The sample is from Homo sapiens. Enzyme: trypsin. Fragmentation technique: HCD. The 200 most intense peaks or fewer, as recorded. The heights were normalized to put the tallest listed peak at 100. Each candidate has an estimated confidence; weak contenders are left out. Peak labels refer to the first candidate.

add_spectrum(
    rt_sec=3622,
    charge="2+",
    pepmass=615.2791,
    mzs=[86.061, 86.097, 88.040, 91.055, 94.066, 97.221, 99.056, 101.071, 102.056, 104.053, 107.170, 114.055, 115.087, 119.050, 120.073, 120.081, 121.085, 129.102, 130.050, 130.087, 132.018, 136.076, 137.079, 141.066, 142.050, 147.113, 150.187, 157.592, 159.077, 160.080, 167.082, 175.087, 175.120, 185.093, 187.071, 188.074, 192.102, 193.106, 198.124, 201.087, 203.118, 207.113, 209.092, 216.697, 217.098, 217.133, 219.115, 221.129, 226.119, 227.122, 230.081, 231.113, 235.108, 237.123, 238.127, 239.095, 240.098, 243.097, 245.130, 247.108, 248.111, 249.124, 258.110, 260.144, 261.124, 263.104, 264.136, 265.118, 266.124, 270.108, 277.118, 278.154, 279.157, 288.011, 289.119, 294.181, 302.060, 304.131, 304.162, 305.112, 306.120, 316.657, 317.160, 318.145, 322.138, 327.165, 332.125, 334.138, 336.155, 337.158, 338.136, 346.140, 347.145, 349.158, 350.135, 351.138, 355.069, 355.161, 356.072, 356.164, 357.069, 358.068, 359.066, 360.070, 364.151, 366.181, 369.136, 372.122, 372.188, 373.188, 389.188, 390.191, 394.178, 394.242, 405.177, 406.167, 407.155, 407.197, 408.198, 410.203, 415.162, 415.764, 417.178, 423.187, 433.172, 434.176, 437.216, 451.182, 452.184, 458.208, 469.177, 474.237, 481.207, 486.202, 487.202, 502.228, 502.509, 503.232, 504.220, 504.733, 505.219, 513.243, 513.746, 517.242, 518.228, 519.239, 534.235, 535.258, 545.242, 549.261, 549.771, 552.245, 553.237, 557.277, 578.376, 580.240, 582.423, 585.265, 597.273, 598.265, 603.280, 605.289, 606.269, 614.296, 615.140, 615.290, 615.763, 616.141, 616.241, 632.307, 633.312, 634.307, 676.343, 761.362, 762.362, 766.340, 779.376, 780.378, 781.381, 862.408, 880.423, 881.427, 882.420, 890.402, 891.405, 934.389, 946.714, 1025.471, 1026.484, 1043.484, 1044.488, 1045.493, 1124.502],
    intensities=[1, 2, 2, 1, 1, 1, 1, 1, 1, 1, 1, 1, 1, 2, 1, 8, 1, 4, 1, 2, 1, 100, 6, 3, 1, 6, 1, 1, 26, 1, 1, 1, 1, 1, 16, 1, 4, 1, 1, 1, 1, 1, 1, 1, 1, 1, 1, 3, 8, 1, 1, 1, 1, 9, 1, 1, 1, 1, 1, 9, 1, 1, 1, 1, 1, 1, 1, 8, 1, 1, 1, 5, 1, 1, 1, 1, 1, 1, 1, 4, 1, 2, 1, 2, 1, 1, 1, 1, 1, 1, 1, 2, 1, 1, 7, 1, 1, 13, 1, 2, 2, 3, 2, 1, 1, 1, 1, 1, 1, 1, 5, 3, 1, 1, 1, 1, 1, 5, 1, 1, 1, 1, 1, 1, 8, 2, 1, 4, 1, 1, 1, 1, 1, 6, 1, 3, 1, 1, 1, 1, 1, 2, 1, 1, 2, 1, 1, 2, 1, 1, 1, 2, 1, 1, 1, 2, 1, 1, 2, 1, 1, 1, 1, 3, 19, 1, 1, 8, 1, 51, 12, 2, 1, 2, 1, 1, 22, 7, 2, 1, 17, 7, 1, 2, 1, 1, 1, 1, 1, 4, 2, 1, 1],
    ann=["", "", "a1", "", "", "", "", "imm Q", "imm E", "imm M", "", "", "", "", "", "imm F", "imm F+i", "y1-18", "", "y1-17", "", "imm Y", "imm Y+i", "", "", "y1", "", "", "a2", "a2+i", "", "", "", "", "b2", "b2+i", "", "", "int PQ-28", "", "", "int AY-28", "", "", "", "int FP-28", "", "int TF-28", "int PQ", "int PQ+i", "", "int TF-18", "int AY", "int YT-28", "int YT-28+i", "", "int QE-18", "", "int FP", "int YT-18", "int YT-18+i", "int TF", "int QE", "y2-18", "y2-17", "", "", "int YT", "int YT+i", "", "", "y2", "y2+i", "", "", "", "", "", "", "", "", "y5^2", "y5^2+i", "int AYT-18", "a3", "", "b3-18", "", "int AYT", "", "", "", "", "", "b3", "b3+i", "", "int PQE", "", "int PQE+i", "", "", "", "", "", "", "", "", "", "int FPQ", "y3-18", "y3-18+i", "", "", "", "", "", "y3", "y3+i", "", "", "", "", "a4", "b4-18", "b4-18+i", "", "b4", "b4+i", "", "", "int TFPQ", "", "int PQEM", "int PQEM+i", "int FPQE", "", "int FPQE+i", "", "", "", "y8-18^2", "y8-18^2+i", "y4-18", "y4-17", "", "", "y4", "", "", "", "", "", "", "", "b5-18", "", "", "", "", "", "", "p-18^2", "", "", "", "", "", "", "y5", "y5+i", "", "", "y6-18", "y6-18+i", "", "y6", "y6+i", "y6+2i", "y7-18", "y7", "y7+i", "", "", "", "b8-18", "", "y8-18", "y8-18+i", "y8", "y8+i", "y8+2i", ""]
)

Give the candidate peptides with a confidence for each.
DAYTFPQEMK
Reliability: 0.99